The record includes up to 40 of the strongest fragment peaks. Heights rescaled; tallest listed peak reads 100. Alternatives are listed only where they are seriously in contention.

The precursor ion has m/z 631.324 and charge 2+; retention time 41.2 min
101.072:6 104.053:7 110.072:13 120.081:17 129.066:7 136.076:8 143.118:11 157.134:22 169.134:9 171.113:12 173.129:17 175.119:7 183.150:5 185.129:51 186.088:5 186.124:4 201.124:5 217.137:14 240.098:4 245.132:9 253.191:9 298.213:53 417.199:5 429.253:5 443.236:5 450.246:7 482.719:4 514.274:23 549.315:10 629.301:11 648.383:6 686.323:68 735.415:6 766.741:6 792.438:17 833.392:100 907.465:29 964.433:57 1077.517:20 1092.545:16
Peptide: ALLMFGDAGGGPR
Match confidence: near certain, 99%
Lower-ranked matches: n/a
Modified residues: none
Chemical formula: C55H88N16O16S
Bonds covered: 8 of 12
From protein: SWI/SNF-related matrix-associated actin-dependent regulator of chromatin subfamily A containing DEAD/H box 1 (SMARCAD1, Q9H4L7)
Location: 194-206
Species: Homo sapiens
Measured neutral mass: 1260.633 Da
Residues the ladder does not order: A1-L2, G9-P12
Explained peaks:
101.072 6 internal AG-CO
104.053 7 immonium M
110.072 13 unassigned
120.081 17 immonium F
129.066 7 internal AG
136.076 8 unassigned
143.118 11 unassigned
157.134 22 a2
169.134 9 unassigned
171.113 12 unassigned
173.129 17 unassigned
175.119 7 y1
183.150 5 unassigned
185.129 51 b2
186.088 5 internal AGG
186.124 4 unassigned
201.124 5 unassigned
217.137 14 internal LM-CO
240.098 4 unassigned
245.132 9 internal LM
253.191 9 unassigned
298.213 53 b3
417.199 5 y9(2+)
429.253 5 b4
443.236 5 y5
450.246 7 unassigned
482.719 4 y10(2+)
514.274 23 y6
549.315 10 unassigned
629.301 11 y7
648.383 6 unassigned
686.323 68 y8
735.415 6 unassigned
766.741 6 unassigned
792.438 17 unassigned
833.392 100 y9
907.465 29 unassigned
964.433 57 y10
1077.517 20 y11
1092.545 16 unassigned

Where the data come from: This one is from Homo sapiens. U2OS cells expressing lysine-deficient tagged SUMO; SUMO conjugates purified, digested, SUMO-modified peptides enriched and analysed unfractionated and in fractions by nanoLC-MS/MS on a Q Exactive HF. Sample conditions: strain: U2OS; material: cells; method: Q Exactive HF; fraction: F5. Spectra were acquired by HCD fragmentation.